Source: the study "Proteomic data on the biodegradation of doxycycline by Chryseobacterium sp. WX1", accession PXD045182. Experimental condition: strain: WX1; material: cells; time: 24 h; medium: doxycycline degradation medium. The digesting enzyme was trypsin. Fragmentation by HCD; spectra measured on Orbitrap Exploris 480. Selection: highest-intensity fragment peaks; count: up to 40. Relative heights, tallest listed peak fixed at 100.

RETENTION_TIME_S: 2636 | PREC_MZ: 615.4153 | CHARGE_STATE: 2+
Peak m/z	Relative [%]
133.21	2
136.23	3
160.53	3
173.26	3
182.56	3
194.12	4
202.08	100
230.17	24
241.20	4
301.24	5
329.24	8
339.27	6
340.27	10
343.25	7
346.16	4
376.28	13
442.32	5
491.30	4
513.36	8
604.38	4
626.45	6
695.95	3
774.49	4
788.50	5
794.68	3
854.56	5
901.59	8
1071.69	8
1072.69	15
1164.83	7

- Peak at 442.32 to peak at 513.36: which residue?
  The gap amounts to 71.04; the matching residue is alanine (A) at residue mass 71.04.

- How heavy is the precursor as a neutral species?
  1228.816 Da, calculated as (m/z − 1.00728) × 2.

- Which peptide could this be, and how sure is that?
  [TMT6plex]-VIALLDK[TMT6plex]
How sure: 0.98

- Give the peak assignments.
  376.28	y1
491.30	y2
604.38	y3
788.50	y5
901.59	y6
329.24	b1
442.32	b2
513.36	b3
626.45	b4
854.56	b6
301.24	a1
230.17	cleaved tag

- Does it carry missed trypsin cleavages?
  Zero.

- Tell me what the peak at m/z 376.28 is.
  The identity of the m/z 376.28 peak is y1: the last residue (K), charge 1+.

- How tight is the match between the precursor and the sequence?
  The calculated m/z equals 615.4153; accordingly, the error equals 0.0 ppm.

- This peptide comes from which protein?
  Small ribosomal subunit protein bS20 (rpsT, A0A1Z3W808, Chryseobacterium indologenes), residues 51 to 57.